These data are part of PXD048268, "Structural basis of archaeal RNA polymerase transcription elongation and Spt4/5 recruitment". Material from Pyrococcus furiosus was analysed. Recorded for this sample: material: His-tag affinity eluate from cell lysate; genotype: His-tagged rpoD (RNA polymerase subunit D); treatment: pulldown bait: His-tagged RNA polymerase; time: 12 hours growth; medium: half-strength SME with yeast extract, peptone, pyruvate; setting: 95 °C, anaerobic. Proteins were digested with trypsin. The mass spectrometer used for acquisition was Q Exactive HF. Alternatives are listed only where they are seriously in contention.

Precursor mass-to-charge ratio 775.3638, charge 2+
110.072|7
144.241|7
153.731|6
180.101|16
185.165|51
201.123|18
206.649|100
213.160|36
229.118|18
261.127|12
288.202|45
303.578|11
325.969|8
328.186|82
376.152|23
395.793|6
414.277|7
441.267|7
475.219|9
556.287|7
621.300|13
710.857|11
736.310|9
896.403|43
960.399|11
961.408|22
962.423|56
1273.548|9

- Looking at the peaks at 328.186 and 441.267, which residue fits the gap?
  The two peaks differ by 113.081; this matches leucine or isoleucine (L/I), residue mass 113.084.

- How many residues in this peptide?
  It contains 13 residues.

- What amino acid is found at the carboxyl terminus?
  Arginine, i.e. R.

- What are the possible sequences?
  IVDIM[+15.9949]PEDSMDLR (confidence 99%)

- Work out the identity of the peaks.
  b3 (328.186), y8 (962.423), a2 (185.165), y2 (288.202), b2 (213.160), int DIM[+15.9949] (376.152), int DI (229.118), int DI-28 (201.123), y5 (621.300), int IM[+15.9949] (261.127), int VDIM[+15.9949] (475.219), b4 (441.267)